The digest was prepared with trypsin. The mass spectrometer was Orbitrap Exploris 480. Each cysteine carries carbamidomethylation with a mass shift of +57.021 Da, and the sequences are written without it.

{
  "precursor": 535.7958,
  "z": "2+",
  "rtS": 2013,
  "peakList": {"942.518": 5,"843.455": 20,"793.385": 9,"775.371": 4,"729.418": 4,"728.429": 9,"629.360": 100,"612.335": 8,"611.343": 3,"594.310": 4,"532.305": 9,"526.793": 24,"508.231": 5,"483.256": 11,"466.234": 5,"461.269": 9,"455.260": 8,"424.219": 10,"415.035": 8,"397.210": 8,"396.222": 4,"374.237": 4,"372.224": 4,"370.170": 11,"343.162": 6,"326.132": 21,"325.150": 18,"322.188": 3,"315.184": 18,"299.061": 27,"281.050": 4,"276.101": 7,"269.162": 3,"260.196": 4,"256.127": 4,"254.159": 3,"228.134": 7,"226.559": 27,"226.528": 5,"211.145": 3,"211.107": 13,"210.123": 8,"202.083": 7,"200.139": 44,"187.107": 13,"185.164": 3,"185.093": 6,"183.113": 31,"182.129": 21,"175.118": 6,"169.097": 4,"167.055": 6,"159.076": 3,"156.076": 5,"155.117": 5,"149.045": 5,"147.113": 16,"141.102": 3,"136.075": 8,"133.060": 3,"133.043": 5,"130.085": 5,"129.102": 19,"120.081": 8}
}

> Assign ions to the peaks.
y1 147.113; y2 260.196; y3 374.237; y4 461.269; y5 532.305; y6 629.360; y6^2+ 315.184; y7 728.429; y8 843.455; y9 942.518; b2 228.134; b3 343.162; y1-H2O 129.102; y1-NH3 130.085; y6-H2O 611.343; y6-NH3 612.335; b2-H2O 210.123; b2-NH3 211.107; b3-H2O 325.150; b3-NH3 326.132; b4-H2O 424.219; b8-H2O 793.385; a2 200.139; precursor-H2O^2+ 526.793; internal-PA-CO 141.102; internal-AS 159.076; internal-PA 169.097; internal-SN 202.083; internal-PAS 256.127; internal-PASN 370.170; internal-PASNL 483.256

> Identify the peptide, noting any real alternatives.
QVDVPASNLK
Posterior probability: 0.99